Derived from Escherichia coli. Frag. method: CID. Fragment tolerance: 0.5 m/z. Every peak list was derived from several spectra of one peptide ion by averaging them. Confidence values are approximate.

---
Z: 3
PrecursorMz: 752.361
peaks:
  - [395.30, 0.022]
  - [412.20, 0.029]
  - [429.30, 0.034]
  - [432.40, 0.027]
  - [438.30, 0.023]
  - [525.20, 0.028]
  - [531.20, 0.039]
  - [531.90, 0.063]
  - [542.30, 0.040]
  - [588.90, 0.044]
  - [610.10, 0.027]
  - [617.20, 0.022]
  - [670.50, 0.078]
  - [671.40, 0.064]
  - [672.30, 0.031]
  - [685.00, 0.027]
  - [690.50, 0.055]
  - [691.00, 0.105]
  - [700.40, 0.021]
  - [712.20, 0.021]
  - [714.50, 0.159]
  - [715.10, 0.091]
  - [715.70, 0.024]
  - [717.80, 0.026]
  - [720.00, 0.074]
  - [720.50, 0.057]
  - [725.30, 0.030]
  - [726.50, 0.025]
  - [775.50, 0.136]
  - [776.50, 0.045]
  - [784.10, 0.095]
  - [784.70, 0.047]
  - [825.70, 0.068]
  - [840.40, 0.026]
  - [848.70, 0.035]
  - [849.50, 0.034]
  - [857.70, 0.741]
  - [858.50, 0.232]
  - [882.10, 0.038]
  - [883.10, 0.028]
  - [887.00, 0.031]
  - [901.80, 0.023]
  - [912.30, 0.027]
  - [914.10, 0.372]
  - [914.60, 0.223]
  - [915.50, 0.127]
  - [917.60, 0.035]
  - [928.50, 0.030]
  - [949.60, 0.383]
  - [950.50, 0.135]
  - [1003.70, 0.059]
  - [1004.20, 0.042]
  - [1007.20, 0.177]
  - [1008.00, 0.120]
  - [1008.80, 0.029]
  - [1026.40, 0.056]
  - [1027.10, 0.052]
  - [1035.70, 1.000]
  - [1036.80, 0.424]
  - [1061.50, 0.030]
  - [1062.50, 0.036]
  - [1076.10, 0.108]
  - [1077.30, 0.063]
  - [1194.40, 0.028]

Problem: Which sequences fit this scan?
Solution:
#1 NAGDAIM(ox)QVYDGTKPMDVVSK, 99%

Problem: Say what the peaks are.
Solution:
432.40 y4
775.50 y7
670.50 y12^2
720.00 y13^2
784.10 y14^2
857.70 y15^2
914.10 y16^2
949.60 y17^2
1007.20 y18^2
1035.70 y19^2
691.00 y19^3
714.50 y20^3
429.30 b5
542.30 b6
1194.40 b11
525.20 b6-NH3
776.50 y7 M+1

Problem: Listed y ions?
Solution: y4, y7, y12, y13, y14, y15, y16, y17, y18, y19 and y20.